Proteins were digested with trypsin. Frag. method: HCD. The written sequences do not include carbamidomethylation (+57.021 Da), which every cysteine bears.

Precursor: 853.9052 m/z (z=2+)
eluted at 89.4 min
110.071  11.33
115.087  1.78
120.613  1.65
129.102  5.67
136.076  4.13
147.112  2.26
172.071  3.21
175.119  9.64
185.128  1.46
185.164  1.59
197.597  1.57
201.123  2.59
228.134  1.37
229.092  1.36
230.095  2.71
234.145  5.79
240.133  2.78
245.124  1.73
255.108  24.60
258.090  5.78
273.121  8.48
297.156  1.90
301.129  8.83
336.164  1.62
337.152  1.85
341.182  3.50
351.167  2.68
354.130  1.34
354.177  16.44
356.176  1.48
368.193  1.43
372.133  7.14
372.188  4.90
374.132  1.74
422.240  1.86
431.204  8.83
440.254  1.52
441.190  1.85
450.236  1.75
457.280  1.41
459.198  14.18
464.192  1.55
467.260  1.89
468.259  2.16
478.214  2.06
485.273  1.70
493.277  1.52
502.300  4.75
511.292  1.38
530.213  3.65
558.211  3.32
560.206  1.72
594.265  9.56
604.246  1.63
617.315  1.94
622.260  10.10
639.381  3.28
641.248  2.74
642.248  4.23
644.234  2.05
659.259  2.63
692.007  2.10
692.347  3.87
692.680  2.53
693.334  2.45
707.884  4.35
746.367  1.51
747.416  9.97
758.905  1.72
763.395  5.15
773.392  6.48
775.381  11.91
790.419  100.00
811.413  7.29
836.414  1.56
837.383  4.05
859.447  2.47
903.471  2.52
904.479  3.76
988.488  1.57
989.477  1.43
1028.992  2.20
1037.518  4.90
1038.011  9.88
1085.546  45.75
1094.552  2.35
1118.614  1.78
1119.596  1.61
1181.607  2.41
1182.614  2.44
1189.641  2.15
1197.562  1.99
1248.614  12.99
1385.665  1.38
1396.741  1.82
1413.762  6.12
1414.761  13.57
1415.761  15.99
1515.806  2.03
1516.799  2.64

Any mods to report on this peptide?
No, there is none to report.

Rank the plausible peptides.
ASYHYPEIEDLVDR [almost certain]

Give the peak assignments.
m/z 175.12: y1
m/z 502.30: y4
m/z 617.32: y5
m/z 746.37: y6
m/z 859.45: y7
m/z 988.49: y8
m/z 1085.55: y9
m/z 1248.61: y10
m/z 1385.67: y11
m/z 693.33: y11²⁺
m/z 459.20: b4
m/z 622.26: b5
m/z 273.12: y2-NH3
m/z 372.19: y3-NH3
m/z 485.27: y4-NH3
m/z 441.19: b4-H2O
m/z 604.25: b5-H2O
m/z 431.20: a4
m/z 594.27: a5
m/z 464.19: int YHY
m/z 110.07: Imm-H
m/z 136.08: Imm-Y

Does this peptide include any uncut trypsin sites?
Missed cleavages: none.

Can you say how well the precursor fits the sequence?
The theoretical value, m/z 853.9047, yields a relative error of +0.6 ppm.